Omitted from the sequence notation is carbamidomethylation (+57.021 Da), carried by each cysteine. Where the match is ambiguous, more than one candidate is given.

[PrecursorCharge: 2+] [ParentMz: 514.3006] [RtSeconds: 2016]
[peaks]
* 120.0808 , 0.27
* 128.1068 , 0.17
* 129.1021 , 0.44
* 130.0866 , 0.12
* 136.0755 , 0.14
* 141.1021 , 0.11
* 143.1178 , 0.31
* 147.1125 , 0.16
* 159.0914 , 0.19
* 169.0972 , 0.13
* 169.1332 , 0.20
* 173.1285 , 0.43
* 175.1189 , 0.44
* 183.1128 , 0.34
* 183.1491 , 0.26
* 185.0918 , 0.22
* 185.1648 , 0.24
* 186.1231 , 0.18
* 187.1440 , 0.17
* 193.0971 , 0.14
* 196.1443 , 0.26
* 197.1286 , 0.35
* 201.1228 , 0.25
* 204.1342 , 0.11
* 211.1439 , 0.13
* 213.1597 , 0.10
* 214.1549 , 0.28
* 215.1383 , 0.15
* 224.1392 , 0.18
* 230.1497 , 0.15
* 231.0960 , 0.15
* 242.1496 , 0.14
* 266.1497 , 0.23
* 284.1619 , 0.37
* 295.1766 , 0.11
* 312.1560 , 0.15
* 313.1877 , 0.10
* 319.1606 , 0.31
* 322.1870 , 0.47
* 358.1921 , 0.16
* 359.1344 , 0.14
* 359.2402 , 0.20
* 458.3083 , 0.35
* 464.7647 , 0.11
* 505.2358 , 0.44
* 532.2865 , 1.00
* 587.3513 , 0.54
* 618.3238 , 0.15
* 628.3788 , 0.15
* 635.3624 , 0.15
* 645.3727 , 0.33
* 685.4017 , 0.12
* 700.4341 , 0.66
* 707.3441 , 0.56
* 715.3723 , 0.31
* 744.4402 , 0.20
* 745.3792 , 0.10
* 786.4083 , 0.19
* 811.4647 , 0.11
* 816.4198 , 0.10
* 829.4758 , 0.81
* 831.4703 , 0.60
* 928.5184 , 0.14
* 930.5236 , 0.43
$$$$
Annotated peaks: 175.1189 = y1 +R | 532.2865 = y4 +PPY | 645.3727 = y5 +L | 744.4402 = y6 +V | 831.4703 = y7 +S | 928.5184 = y8 +P | 464.7647 = y8²⁺ | 197.1286 = b2 +VP | 284.1619 = b3 +S | 266.1497 = b3-H2O | 169.1332 = a2 | 136.0755 = imm Y
Leading candidate: VPSVLPPYR
Assignment confidence: confident
Elemental formula: C49H78N12O12 | Theoretical neutral mass: 1026.5862 Da | Mass error: +0.4 ppm | Matched intensity: 25% | Cleavages seen: 6 of 8 | Observed mass: 1026.587 Da | Order taken from the database: P6-Y8
Likely also present: VTELEVALR (2+, m/z 515.30): 201.1228 = b2 | 359.2402 = y3 | 458.3083 = y4 | 587.3513 = y5 | 700.4341 = y6 | 829.4758 = y7 | 930.5236 = y8

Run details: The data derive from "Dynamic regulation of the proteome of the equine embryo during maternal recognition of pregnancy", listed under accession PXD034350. Organism of origin: Equus caballus. Proteolysis: trypsin. Fragmentation: HCD; instrument: Q Exactive HF.